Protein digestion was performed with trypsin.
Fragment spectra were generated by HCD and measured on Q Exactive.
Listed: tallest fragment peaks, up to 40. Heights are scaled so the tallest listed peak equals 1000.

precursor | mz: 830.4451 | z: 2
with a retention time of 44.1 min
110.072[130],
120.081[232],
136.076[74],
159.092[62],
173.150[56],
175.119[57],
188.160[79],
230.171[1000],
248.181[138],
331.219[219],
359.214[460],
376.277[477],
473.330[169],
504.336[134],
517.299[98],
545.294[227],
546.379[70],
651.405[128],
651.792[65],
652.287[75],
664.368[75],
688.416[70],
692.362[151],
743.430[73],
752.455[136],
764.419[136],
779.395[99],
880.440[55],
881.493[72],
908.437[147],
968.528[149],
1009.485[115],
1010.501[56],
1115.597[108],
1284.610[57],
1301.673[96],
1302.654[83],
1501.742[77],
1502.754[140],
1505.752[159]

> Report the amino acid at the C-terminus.
The residue is lysine (K).

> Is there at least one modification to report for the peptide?
Yes, the peptide is modified: a TMT 6/10/11-plex tag on the N-terminus and a TMT 6/10/11-plex tag on K9.

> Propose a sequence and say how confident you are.
(+229.16)-EWFSETFQK(+229.16)
Confidence in the match: 0.99

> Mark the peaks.
| m/z | ion |
|---|---|
| 120.081 | F immonium |
| 159.092 | W immonium |
| 230.171 | whole tag |
| 331.219 | a1+ |
| 359.214 | b1+ |
| 376.277 | y1+ |
| 504.336 | y2+ |
| 517.299 | a2+ |
| 545.294 | b2+ |
| 651.405 | y3+ |
| 664.368 | a3+ |
| 692.362 | b3+ |
| 752.455 | y4+ |
| 779.395 | b4+ |
| 880.440 | a5+ |
| 881.493 | y5+ |
| 908.437 | b5+ |
| 968.528 | y6+ |
| 1009.485 | b6+ |
| 1115.597 | y7+ |
| 1284.610 | b8+ |
| 1301.673 | y8+ |

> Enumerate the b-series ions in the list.
b1, b2, b3, b4, b5, b6 and b8.